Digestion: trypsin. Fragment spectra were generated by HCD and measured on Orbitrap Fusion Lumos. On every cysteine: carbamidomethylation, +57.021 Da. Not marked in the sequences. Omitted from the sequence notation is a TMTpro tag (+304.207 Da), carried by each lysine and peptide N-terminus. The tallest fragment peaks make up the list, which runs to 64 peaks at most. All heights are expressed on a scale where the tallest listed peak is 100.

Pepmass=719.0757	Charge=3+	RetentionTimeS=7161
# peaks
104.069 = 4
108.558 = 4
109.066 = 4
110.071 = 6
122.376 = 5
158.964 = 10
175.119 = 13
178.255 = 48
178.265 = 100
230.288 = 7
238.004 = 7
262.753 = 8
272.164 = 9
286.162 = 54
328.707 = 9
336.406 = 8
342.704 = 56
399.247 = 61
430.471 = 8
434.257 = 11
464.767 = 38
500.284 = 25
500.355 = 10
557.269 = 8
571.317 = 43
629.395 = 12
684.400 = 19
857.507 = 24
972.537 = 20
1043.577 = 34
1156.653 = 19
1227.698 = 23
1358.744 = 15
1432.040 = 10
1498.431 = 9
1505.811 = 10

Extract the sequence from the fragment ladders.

The 3+ precursor ion, m/z 719.0757, has neutral mass 2154.205 Da.

From a start of water plus a proton (19.018), the y ions read from the C-terminal end:
y1 175.119: +156.101 = R
y(n) 500.355: +325.236 = residues left unassigned
y(n) 629.395: +129.040 = E
y(n) 857.507: +228.112 = a gap (could be D + L/I, or E + V, or M + P, in either order)
y(n) 972.537: +115.030 = D
y(n) 1043.577: +71.040 = A
y(n) 1156.653: +113.076 = L/I
y(n) 1227.698: +71.045 = A
y(n) 1358.744: +131.046 = M
Last y ion to whole peptide (MH+): 796.47 = residues left unassigned

b ladder, starting at 1.007 for a proton, read from the N-terminus:
b1 434.257: +433.250 = E with the terminal +304.21
b2 571.317: +137.060 = H
b3 684.400: +113.083 = L/I

The complement of y 1358.744 lies 113.08 from b 684.400: L/I

That gives EHLLMALAD(228.112 Da)E(325.236 Da)R; these steps do not settle the rest. Any L could be I.

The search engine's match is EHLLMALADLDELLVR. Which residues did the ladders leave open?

228.112 Da is LD, whose residues add up to 228.111.
325.236 Da is LLV, whose residues add up to 325.237.
Whole peptide: calculated 2154.204 Da, measured 2154.205.

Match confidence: 0.99
Peak identities:
b4++ 399.25
b3++ 342.70
b2++ 286.16
b2 571.32
b5++ 464.77
y9 1043.58
b6++ 500.28
y7 857.51
y11 1227.70
y8 972.54
y10 1156.65
b3 684.40
y12 1358.74
y1 175.12
y5 629.40
b1 434.26
y4 500.36
imm H 110.07